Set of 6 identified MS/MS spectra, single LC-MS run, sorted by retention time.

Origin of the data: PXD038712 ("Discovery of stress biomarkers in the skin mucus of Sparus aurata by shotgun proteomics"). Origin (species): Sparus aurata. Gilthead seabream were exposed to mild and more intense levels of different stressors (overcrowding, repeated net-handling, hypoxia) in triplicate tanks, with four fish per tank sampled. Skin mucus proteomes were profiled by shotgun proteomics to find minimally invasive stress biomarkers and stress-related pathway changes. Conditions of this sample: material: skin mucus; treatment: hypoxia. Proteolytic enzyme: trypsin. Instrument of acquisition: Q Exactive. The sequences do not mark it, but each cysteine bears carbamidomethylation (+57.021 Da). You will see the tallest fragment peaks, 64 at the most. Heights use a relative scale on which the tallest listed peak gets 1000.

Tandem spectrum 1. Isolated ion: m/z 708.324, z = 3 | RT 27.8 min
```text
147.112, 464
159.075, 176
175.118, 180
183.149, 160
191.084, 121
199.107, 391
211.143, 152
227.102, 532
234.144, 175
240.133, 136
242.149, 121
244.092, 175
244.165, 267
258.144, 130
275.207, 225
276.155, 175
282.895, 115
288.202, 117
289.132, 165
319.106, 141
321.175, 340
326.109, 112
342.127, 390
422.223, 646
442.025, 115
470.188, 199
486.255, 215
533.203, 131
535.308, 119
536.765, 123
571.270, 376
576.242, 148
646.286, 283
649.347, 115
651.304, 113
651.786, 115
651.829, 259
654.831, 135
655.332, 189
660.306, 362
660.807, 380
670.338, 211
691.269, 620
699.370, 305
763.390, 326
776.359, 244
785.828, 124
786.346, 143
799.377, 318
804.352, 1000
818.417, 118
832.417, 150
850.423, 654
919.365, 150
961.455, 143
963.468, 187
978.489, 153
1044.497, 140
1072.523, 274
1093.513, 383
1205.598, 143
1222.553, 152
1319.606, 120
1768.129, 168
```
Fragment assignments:
147.11  y1
234.14  y2
321.18  y3
422.22  y4
535.31  y5
649.35  y6
763.39  y7
850.42  y8
978.49  y9
1093.51  y10
1222.55  y11
1319.61  y12
660.31  y12++
159.08  b2
319.11  b3
576.24  b5
691.27  b6
804.35  b7
832.42  y8-H2O
961.46  y9-NH3
651.30  y12-H2O++
651.79  y12-NH3++
786.35  b7-H2O
785.83  b14-H2O++
776.36  a7
183.15  int. IP-CO
199.11  int. PE-CO
211.14  int. IP
227.10  int. PE
240.13  int. KE-H2O
244.09  int. DQ
258.14  int. KE
289.13  int. CK
342.13  int. PED
470.19  int. PEDQ
486.26  int. KEDI
533.20  int. CKED
660.81  y12++ isotope
Match: SACKEDIPEDQSNNITSSK (99%)

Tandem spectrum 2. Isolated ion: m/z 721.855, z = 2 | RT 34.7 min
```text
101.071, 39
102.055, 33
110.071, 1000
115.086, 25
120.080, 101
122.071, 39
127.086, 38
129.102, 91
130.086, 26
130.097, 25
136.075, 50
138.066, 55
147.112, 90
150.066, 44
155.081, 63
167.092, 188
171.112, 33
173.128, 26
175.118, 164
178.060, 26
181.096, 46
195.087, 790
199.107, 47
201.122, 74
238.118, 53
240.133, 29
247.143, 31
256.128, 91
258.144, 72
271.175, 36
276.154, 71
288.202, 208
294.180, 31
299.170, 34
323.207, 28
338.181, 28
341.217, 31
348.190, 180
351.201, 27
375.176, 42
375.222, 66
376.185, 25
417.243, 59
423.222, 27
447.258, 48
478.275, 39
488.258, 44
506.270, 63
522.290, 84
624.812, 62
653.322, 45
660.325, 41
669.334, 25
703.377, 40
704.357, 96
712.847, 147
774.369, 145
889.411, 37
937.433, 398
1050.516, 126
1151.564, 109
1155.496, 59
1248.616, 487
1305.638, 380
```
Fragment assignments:
175.12  y1
288.20  y2
417.24  y3
660.33  y5
774.37  y6
937.43  y7
1050.52  y8
1151.56  y9
1248.62  y10
624.81  y10++
1305.64  y11
653.32  y11++
195.09  b2
506.27  b5
669.33  b6
1155.50  b10
271.18  y2-NH3
375.18  b4-H2O
488.26  b5-H2O
167.09  a2
478.28  a5
712.85  precursor-H2O++
127.09  int. GP-CO
155.08  int. GP
171.11  int. PT-CO
181.10  int. PT-H2O
199.11  int. PT
238.12  int. GPT-H2O
256.13  int. GPT
102.06  imm(E)
110.07  imm(H)
136.08  imm(Y)
Match: HGPTIYNNEEIR (99%)

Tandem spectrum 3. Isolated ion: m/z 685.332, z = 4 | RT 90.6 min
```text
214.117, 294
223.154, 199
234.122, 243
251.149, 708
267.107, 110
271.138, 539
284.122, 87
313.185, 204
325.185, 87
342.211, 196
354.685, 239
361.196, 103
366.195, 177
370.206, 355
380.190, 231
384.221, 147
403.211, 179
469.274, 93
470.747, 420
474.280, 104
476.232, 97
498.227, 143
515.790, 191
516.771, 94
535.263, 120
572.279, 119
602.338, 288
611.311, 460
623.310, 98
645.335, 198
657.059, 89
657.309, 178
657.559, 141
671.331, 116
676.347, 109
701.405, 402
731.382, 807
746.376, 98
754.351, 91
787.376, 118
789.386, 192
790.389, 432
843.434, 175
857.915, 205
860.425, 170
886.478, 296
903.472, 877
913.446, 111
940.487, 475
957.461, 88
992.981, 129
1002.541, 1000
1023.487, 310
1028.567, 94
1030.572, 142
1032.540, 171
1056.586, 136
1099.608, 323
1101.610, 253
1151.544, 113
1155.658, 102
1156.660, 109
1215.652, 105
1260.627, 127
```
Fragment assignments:
361.20  y2
474.28  y3
602.34  y4
701.41  y5
325.19  y8+++
1030.57  y9
515.79  y9++
1260.63  y11
789.39  y14++
857.92  y15++
572.28  y15+++
957.46  y17++
992.98  y18++
657.06  y24++++
251.15  b2
380.19  b3
623.31  b6
754.35  b7
223.15  a2
271.14  int. AAQ
657.31  y24++++ isotope
657.56  y24++++ 2nd isotope
Match: LHETAAMAAQHSMVDDGSGKVQIWR (99%)

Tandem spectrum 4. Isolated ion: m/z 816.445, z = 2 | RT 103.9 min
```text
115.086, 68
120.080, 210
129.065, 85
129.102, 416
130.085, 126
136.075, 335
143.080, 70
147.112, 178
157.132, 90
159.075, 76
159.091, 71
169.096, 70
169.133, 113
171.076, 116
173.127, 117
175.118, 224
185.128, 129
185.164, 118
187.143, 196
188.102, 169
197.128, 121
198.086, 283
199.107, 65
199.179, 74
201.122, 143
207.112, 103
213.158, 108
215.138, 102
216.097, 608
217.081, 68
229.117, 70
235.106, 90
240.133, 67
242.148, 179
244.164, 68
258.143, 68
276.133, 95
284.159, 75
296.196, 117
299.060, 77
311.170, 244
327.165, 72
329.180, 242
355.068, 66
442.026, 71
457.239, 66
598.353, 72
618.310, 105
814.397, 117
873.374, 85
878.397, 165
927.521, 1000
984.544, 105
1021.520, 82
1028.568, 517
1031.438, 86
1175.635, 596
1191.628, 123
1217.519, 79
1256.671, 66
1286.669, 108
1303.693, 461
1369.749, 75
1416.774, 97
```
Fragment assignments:
175.12  y1
927.52  y8
1028.57  y9
1175.64  y10
1303.69  y11
1416.77  y12
216.10  b2
329.18  b3
457.24  b4
1286.67  y11-NH3
198.09  b2-H2O
311.17  b3-H2O
188.10  a2
157.13  int. AI-CO
185.13  int. AI
187.14  int. TI-CO
197.13  int. TI-H2O
199.11  int. TP
215.14  int. TI
242.15  int. IQ
276.13  int. QF
327.17  int. PTQ
120.08  imm(F)
Match: NTIQFTPTQIEAIR (90%)

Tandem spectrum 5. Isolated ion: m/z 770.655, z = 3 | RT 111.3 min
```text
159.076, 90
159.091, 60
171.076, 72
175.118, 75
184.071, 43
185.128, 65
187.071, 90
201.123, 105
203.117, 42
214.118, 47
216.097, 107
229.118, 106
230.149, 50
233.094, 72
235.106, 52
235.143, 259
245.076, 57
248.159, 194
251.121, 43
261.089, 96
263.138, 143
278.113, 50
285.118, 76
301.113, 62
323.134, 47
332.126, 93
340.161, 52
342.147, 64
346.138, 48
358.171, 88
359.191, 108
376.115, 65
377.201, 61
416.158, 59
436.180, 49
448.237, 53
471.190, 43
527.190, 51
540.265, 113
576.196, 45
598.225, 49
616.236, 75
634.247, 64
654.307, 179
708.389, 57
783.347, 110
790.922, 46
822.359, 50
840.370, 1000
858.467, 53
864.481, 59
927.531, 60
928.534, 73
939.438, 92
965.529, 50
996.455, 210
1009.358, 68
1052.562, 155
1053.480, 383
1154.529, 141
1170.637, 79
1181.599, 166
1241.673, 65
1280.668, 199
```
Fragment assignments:
248.16  y2
377.20  y3
540.27  y4
654.31  y5
783.35  y6
840.37  y7
939.44  y8
996.46  y9
1053.48  y10
1154.53  y11
634.25  b7
1009.36  b10
230.15  y2-H2O
359.19  y3-H2O
822.36  y7-H2O
184.07  b3-H2O
285.12  b4-H2O
416.16  b5-H2O
616.24  b7-H2O
159.08  int. TG
187.07  int. GE
214.12  int. GGV
216.10  int. TGG
233.09  int. TM
245.08  int. ED
261.09  int. ME
278.11  int. NY
301.11  int. GEN
332.13  int. MEA
376.12  int. MED
Match: GGSTMEAMEDFTGGVGENYETK (99%)

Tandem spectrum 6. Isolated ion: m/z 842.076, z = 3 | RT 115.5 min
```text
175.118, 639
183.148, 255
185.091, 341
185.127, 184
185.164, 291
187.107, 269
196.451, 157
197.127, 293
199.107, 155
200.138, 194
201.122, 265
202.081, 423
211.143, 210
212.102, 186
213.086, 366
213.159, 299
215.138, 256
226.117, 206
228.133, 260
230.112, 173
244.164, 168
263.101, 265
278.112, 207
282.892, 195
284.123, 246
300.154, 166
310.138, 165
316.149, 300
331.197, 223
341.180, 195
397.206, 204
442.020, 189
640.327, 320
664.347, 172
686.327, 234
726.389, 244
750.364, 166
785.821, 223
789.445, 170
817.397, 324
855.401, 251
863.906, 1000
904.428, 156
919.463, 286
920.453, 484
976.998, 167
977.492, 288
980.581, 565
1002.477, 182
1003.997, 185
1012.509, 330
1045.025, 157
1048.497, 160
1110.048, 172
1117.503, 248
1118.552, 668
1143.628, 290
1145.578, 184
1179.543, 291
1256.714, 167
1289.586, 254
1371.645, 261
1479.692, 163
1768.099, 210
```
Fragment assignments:
175.12  y1
863.91  y15++
920.45  y16++
977.00  y17++
1012.51  y18++
1118.55  y20++
202.08  b2
855.40  y15-NH3++
1004.00  y18-NH3++
1110.05  y20-NH3++
284.12  int. PDA
300.15  int. DAL
397.21  int. PDAL
977.49  y17++ isotope
Match: NSSPDALLPSVLEHTAAEDMDRR (90%)